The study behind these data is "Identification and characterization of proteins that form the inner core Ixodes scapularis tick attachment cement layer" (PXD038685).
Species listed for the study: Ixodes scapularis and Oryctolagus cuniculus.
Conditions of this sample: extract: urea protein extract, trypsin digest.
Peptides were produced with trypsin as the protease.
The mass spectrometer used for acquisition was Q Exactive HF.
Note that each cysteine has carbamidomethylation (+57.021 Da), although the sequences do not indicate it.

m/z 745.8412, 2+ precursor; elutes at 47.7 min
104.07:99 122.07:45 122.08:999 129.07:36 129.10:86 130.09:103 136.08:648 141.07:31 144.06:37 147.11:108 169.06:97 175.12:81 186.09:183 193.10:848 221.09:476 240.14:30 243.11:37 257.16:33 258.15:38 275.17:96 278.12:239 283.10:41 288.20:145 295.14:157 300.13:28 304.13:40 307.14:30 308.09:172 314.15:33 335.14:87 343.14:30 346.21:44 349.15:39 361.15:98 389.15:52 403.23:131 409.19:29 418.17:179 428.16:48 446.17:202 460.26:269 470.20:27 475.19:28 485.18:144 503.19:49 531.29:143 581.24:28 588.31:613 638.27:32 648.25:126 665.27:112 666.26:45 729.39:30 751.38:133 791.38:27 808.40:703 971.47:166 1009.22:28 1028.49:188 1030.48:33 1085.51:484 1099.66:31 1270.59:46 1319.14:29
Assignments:
| m/z | ion |
|---|---|
| 193.10 | a2 |
| 808.40 | y9 |
| 136.08 | Imm-Y |
| 588.31 | y7 |
| 1085.51 | y12 |
| 221.09 | b2 |
| 460.26 | y5 |
| 278.12 | b3 |
| 446.17 | b5-NH3 |
| 1028.49 | y11 |
| 186.09 | int GQ |
| 971.47 | y10 |
| 531.29 | y6 |
| 751.38 | y8 |
| 403.23 | y4 |
| 665.27 | b7-H2O |
| 147.11 | y1 |
| 130.09 | y1-NH3 |
| 275.17 | y2 |
| 335.14 | int GGYG |
| 129.10 | y1-H2O |
| 389.15 | b4-NH3 |
| 503.19 | b6-NH3 |
| 1270.59 | y14 |
| 666.26 | b7-NH3 |
| 346.21 | y3 |
| 349.15 | int YGQ |
| 258.15 | y2-NH3 |
| 243.11 | int GQG |
| 129.07 | int GA |
| 314.15 | int GGAQ |
| 257.16 | y2-H2O |
| 300.13 | int GQGG |
| 791.38 | y9-NH3 |
Leading candidate: GYGQGGYGYGAGGAQK
Conf.: confident
Alternative assignments: none close
Modified residues: none
Theoretical neutral mass: 1489.6586 Da
Error: +6.2 ppm
Intensity explained: 69%
Source protein: Secreted protein, putative (8030737, B7PSL0)
Species: Ixodes scapularis
Precursor neutral mass: 1489.668 Da